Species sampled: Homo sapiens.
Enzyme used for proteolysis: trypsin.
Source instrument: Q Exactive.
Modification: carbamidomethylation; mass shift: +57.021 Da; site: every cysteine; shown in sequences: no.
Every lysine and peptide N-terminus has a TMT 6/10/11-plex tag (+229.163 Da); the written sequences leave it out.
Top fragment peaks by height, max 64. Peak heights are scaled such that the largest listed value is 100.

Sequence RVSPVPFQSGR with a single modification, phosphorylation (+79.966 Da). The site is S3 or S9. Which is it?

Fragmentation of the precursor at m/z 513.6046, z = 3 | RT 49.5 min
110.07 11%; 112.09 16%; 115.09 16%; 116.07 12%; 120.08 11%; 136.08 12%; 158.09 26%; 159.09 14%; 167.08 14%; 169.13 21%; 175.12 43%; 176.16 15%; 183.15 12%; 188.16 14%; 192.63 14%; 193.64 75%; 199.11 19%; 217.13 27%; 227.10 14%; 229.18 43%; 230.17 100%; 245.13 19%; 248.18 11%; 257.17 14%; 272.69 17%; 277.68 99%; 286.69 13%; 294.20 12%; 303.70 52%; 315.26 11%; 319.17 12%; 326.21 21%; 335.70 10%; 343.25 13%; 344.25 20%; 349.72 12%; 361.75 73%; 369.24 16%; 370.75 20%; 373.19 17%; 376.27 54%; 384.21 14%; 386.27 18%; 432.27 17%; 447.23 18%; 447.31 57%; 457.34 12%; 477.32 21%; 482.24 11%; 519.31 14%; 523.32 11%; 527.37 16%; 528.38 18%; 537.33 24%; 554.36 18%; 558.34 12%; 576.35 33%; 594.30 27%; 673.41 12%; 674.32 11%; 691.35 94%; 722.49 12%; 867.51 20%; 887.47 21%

Answer: S3 (RVS(ph)PVPFQSGR). Localization to S3 is in line with y5 at 594.30, y6 at 691.35 and y8 at 887.47; localization to S9 is not.

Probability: 99%
Peak identities: imm R-NH3 = 112.09, imm F = 120.08, y1-NH3 = 158.09, y1 = 175.12, b1²⁺ = 193.64, cleaved tag = 230.17, b3-H3PO4²⁺ = 277.68, y3 = 319.17, b4-H3PO4²⁺ = 326.21, internal-PFQ = 373.19, b1 = 386.27, y4 = 447.23, a2 = 457.34, b3-H3PO4 = 554.36, y5 = 594.30, y6-NH3 = 674.32, y6 = 691.35, y8 = 887.47